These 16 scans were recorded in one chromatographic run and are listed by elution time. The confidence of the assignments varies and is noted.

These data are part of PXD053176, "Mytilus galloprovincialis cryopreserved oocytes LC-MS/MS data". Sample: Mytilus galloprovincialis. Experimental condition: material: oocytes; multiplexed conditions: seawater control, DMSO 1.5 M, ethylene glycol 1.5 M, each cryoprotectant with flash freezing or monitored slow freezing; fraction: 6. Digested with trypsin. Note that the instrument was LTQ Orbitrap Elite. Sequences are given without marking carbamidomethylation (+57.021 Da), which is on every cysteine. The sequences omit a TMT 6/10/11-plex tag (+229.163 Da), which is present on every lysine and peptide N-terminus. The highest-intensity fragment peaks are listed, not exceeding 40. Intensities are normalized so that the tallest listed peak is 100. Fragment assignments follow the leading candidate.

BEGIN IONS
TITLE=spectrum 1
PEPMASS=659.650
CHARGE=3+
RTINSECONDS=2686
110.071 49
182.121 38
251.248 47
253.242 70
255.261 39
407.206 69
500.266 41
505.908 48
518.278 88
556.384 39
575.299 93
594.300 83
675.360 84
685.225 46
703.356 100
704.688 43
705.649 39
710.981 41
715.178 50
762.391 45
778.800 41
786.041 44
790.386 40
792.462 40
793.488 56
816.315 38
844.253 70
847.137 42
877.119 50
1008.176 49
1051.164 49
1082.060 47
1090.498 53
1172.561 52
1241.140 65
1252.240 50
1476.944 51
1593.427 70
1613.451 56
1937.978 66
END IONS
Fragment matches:
594.300: y6
1090.498: y11
518.278: b4
575.299: b5 +G
703.356: b6 +Q
790.386: b7 +S
500.266: b4-H2O
675.360: a6
762.391: a7
110.071: Imm-H
Peptide: GSGSGQSPSSGQHGTGFGR, 90%
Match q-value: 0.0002

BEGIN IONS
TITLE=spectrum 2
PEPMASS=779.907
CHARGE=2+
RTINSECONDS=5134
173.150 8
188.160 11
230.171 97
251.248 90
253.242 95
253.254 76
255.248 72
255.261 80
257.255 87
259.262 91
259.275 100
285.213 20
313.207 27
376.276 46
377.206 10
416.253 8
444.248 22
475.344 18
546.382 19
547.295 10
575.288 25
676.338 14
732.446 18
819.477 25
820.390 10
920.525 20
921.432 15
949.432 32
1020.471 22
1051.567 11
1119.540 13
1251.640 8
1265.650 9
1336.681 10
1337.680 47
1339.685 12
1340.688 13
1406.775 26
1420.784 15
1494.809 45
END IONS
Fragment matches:
376.276: y1 +K
475.344: y2 +V
546.382: y3 +A
732.446: y5 +GE
819.477: y6 +S
920.525: y7 +T
1051.567: y8 +M
377.206: b1 +M(ox)
444.248: b2-CH4SO
575.288: b3-CH4SO
676.338: b4-CH4SO
820.390: b6-CH4SO
949.432: b7-CH4SO
1020.471: b8-CH4SO
1119.540: b9-CH4SO
230.171: intact tag
Peptide: M(ox)MMTSGEAVK, 90%
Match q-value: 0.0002

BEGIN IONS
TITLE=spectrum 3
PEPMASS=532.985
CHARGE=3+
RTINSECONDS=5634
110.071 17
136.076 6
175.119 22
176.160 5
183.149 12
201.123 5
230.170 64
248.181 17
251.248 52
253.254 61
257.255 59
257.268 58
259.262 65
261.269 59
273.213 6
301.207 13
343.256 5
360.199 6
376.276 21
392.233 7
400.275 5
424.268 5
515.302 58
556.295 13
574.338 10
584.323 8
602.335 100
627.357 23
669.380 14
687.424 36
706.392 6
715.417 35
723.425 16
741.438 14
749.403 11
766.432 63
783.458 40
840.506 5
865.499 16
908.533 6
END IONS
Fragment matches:
175.119: y1 +R
360.199: y3 +GQ
783.458: y7
392.233: y7++
301.207: b1 +A
400.275: b2 +V
515.302: b3 +D
602.335: b4 +S
715.417: b5 +L
556.295: y5-NH3
669.380: y6-NH3
766.432: y7-NH3
865.499: y8-NH3
584.323: b4-H2O
273.213: a1
574.338: a4
687.424: a5
424.268: int. PIGR
230.170: intact tag
Peptide: AVDSLVPIGRGQR, 99%
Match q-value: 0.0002

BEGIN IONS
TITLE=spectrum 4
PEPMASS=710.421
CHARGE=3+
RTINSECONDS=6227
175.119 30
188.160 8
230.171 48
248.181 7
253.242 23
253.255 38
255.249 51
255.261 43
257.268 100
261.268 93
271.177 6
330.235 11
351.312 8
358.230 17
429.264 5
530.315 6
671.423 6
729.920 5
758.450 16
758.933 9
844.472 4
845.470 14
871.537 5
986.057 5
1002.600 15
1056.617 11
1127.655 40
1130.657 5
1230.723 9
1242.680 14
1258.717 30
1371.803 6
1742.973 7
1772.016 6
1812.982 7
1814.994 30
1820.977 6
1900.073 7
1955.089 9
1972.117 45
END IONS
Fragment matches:
175.119: y1 +R
671.423: y6
758.450: y7 +S
871.537: y8 +I
1056.617: y10 +GQ
1127.655: y11 +A
1242.680: y12 +D
1772.016: y15 +ATK
358.230: b1 +Q
429.264: b2 +A
530.315: b3 +T
1002.600: b5 +KD
1130.657: b7 +AG
1258.717: b8 +Q
1371.803: b9 +I
729.920: b10++ +S
1742.973: b13 +GLN
271.177: y2-NH3
330.235: a1
1230.723: a8
230.171: intact tag
Peptide: QATKDAGQISGLNVLR, 99%
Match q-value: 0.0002

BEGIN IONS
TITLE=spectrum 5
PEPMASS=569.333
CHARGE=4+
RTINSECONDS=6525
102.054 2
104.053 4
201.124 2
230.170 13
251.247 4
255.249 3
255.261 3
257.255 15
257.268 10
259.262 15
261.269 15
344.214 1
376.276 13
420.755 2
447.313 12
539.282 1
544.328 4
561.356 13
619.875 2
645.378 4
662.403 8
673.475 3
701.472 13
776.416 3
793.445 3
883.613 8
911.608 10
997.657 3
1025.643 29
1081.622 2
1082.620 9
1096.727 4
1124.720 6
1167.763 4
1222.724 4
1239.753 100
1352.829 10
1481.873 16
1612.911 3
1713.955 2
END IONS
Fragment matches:
376.276: y1 +K
447.313: y2 +A
561.356: y3 +N
662.403: y4 +T
793.445: y5 +M
344.214: b1 +N
701.472: b2 +K
911.608: b4 +PI
1025.643: b5 +N
1124.720: b6 +V
1239.753: b7 +D
1352.829: b8 +I
1481.873: b9 +E
1612.911: b10 +M
1713.955: b11 +T
544.328: y3-NH3
645.378: y4-NH3
776.416: y5-NH3
1222.724: b7-NH3
673.475: a2
883.613: a4
997.657: a5
1096.727: a6
539.282: int. PINVD
102.054: Imm-E
104.053: Imm-M
230.170: intact tag
Peptide: NKPINVDIEMTNAK, 99%
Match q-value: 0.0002

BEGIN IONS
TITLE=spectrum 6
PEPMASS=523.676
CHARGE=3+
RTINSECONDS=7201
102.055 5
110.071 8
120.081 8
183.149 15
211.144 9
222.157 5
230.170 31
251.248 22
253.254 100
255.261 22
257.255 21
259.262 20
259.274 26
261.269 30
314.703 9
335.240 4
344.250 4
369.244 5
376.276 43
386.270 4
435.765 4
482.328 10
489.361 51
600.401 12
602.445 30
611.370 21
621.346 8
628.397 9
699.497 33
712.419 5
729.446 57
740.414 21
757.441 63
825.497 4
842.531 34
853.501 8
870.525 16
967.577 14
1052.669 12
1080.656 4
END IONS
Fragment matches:
376.276: y1 +K
489.361: y2 +L
602.445: y3 +L
699.497: y4 +P
386.270: b1 +R
628.397: b3 +LE
314.703: b3++
757.441: b4 +E
870.525: b5 +L
435.765: b5++
967.577: b6 +P
1080.656: b7 +L
482.328: b2-NH3
611.370: b3-NH3
740.414: b4-NH3
853.501: b5-NH3
600.401: a3
729.446: a4
842.531: a5
1052.669: a7
183.149: int. LP-CO
211.144: int. LP
102.055: Imm-E
230.170: intact tag
Peptide: RLEELPLLK, 99%
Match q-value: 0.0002

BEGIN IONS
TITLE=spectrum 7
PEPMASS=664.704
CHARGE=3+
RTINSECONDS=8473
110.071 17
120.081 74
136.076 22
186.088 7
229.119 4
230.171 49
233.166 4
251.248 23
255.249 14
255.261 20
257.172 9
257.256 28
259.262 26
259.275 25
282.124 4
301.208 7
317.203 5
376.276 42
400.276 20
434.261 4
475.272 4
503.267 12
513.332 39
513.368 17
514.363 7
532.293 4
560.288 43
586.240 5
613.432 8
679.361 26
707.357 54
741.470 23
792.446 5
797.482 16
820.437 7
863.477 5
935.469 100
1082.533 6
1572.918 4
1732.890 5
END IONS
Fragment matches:
376.276: y1 +K
513.332: y2 +H
257.172: y2++
797.482: y5 +GQV
317.203: b1 +S
503.267: b3 +GE
560.288: b4 +G
707.357: b5 +F
820.437: b6 +I
935.469: b7 +D
1082.533: b8 +F
475.272: a3
532.293: a4
679.361: a5
792.446: a6
186.088: int. GQ
229.119: int. ID
110.071: Imm-H
120.081: Imm-F
230.171: intact tag
Peptide: SGEGFIDFIGQVHK, 99%
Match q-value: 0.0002

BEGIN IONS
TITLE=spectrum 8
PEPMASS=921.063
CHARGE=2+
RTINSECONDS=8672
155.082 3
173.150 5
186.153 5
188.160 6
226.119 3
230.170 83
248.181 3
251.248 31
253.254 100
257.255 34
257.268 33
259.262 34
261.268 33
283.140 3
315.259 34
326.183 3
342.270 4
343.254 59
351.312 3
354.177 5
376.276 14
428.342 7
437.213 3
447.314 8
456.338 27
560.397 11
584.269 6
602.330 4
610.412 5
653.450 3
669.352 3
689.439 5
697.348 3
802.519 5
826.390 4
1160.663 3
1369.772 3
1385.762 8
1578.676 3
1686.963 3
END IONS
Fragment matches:
376.276: y1 +K
447.314: y2 +A
560.397: y3 +L
689.439: y4 +E
802.519: y5 +I
1160.663: y9
343.254: b1 +L
456.338: b2 +L
610.412: b4 +PG
315.259: a1
428.342: a2
226.119: int. PGA
283.140: int. PGAG
354.177: int. PGAGA
230.170: intact tag
Peptide: LLPGAGATEIELAK, 99%
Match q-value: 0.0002

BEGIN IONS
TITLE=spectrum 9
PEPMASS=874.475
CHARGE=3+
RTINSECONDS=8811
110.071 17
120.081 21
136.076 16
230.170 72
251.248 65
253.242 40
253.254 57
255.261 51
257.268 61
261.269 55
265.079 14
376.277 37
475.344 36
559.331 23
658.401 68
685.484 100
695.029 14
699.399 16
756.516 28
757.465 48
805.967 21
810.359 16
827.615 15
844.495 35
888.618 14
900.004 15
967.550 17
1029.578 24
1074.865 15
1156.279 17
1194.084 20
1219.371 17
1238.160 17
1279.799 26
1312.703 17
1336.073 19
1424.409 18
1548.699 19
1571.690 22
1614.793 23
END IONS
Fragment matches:
376.277: y1 +K
475.344: y2 +V
685.484: y4 +PL
756.516: y5 +A
559.331: b3 +DLT
658.401: b4 +V
757.465: b5 +V
844.495: b6 +S
1029.578: b8 +NA
230.170: intact tag
Peptide: DLTVVSNASCTTNCLAPLVK, 90%
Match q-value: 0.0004

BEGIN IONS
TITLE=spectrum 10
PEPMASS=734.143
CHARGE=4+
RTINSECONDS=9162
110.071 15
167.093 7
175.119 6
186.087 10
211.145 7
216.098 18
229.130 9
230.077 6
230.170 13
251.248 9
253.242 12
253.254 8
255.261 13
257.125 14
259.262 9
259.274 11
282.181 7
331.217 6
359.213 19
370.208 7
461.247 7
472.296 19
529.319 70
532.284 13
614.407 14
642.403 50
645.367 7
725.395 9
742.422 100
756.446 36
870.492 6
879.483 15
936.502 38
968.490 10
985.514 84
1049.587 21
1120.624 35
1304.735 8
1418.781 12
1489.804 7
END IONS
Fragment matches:
175.119: y1 +R
461.247: y5
532.284: y6 +A
645.367: y7 +L
742.422: y8 +P
879.483: y9 +H
936.502: y10 +G
1049.587: y11 +L
1120.624: y12 +A
1304.735: y14 +AI
1418.781: y16 +GG
359.213: b1 +E
472.296: b2 +L
529.319: b3 +G
642.403: b4 +L
756.446: b5 +N
870.492: b6 +N
985.514: b7 +D
229.130: y2-NH3
725.395: y8-NH3
968.490: b7-NH3
331.217: a1
614.407: a4
186.087: int. AGG
211.145: int. PL
216.098: int. TN
230.077: int. ND
257.125: int. AGGA
282.181: int. PLA
110.071: Imm-H
230.170: intact tag
Peptide: ELGLNNDITNMAGGAIALGHPLAASGAR, 99%
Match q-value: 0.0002

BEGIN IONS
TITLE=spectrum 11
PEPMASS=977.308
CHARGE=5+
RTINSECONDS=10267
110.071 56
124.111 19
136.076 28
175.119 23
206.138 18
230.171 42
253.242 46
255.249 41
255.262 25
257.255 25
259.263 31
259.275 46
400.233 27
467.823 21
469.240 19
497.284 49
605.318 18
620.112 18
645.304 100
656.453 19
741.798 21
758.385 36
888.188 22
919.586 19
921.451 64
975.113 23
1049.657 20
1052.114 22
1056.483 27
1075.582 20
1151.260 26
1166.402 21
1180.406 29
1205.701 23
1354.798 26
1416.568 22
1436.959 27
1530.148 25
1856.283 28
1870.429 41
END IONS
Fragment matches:
175.119: y1 +R
400.233: y4 +PGA
497.284: y5 +P
1056.483: y10
645.304: b4
758.385: b5 +L
921.451: b6 +Y
1151.260: b25+++
110.071: Imm-H
136.076: Imm-Y
230.171: intact tag
Peptide: EGNDLYHEMITSKVISLTDDTSKVSLVYGQMNEPPGAR, 60%

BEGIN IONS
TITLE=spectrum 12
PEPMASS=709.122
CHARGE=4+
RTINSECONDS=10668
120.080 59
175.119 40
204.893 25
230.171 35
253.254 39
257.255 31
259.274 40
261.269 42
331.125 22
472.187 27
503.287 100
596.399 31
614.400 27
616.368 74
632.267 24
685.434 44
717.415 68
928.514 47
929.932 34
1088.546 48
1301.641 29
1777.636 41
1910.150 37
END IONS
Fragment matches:
175.119: y1 +R
614.400: y6
685.434: y7 +A
928.514: y9 +NE
1088.546: y10 +C
1301.641: y12 +NV
503.287: b3 +MAA
616.368: b4 +L
717.415: b5 +T
331.125: int. SGAD
120.080: Imm-F
230.171: intact tag
Peptide: MAALTPGFSGADIANVCNEAALIAAR, 90%
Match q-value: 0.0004

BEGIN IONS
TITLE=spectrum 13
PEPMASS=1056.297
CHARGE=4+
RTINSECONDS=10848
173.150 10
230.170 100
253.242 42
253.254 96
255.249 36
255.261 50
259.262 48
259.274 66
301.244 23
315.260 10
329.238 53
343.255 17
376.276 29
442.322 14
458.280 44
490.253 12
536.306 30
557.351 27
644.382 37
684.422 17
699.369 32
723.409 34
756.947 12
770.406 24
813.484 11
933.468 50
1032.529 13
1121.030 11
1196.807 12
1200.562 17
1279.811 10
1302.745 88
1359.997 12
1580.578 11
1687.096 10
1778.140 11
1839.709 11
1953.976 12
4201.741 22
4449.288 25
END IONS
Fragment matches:
376.276: y1 +K
536.306: y2 +C
699.369: y3 +Y
770.406: y4 +A
933.468: y5 +Y
1032.529: y6 +V
490.253: b2 +EM
1302.745: b7
756.947: b9++ +PL
813.484: b10++ +I
230.170: intact tag
Peptide: EMLNEVKPLISSEDNEEAM(ox)LGVSSLVYAYCK, 90%
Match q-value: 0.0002

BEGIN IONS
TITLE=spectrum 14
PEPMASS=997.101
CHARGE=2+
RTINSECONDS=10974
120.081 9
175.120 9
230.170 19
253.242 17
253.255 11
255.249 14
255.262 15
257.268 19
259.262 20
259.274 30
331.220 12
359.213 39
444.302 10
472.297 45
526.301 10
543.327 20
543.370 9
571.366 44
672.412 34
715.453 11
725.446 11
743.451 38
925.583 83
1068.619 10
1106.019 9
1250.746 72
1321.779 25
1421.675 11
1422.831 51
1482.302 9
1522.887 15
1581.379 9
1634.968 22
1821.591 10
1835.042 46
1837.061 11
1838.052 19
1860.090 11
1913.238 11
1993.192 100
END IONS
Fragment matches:
175.120: y1 +R
543.327: y5
925.583: y9
1250.746: y12 +PLD
1321.779: y13 +A
1422.831: y14 +T
359.213: b1 +E
472.297: b2 +L
571.366: b3 +V
672.412: b4 +T
743.451: b5 +A
1068.619: b8 +PLD
526.301: y5-NH3
725.446: b5-H2O
331.220: a1
444.302: a2
543.370: a3
715.453: a5
1993.192: precursor
230.170: intact tag
Peptide: ELVTAPLDGLVLPGITR, 99%
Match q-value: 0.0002

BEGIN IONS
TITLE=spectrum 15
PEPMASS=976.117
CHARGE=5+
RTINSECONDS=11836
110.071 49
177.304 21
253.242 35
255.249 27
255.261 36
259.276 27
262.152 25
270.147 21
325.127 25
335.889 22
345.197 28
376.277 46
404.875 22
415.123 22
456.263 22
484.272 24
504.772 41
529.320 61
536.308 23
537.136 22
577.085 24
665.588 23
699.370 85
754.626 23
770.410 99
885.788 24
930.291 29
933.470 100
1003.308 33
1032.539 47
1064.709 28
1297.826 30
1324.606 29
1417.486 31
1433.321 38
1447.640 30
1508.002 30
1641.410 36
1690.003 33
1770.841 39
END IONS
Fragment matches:
376.277: y1 +K
536.308: y2 +C
699.370: y3 +Y
770.410: y4 +A
933.470: y5 +Y
1032.539: y6 +V
345.197: b1 +D
Peptide: DPTKEMLNEVKPLISSEDNEEAMLGVSSLVYAYCK, 60%

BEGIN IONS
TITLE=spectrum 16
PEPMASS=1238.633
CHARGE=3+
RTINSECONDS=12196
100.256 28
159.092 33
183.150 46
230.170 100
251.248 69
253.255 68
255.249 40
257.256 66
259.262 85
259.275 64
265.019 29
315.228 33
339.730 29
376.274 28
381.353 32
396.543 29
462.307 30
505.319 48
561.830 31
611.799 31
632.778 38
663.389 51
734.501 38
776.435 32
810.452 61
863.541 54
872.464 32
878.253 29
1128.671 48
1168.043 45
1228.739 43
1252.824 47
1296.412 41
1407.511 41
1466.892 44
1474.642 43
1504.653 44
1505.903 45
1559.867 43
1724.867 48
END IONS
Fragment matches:
376.274: y1 +K
505.319: y2 +E
663.389: y4 +GT
810.452: y5 +F
734.501: b2 +FK
863.541: b3 +E
1128.671: b6 +PPA
159.092: Imm-W
230.170: intact tag
Peptide: FKEPPAFGPMCDLLWSDPLEDFGTEK, 90%
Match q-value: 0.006